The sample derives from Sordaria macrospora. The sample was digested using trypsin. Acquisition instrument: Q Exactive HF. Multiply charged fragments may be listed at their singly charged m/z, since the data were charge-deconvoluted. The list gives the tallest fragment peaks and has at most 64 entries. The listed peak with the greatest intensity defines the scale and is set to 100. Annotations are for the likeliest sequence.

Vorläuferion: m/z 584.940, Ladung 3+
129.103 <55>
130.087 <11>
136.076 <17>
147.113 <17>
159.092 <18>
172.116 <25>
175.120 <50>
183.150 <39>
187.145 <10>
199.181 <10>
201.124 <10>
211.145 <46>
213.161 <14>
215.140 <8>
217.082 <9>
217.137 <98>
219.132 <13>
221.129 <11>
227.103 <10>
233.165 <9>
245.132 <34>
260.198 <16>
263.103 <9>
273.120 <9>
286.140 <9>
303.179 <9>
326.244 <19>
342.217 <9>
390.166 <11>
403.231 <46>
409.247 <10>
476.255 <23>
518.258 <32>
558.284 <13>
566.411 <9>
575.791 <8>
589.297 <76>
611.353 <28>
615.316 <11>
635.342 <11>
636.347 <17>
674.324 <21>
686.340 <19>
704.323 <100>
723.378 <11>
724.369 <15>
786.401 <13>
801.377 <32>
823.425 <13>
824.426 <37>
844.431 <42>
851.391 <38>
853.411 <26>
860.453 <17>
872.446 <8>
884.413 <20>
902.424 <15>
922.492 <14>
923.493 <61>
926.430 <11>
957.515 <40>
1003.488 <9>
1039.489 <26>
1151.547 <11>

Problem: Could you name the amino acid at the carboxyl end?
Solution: Residue: arginine (R).

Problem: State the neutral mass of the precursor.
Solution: Using (m/z − 1.00728) × 3, the mass is 1751.798 Da.

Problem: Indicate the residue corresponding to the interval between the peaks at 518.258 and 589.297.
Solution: Observed difference: 71.039. Matching residue: alanine (A). Residue mass: 71.037.

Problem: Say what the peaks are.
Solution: 175.120 = y1 +R, 403.231 = y3 +LD, 518.258 = y4 +D, 589.297 = y5 +A, 704.323 = y6 +D, 851.391 = y7 +F, 342.217 = b3 +KNV, 615.316 = b6 +TDG, 801.377 = b8 +AD, 902.424 = b9 +T, 273.120 = y2-NH3, 884.413 = b9-H2O

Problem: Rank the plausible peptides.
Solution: KNVTDGADTFDADLDR [very high, 99%]

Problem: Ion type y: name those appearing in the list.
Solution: y1, y3, y4, y5, y6 and y7.

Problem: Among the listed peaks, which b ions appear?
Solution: b3, b6, b8 and b9.

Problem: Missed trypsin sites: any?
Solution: 1: after K1.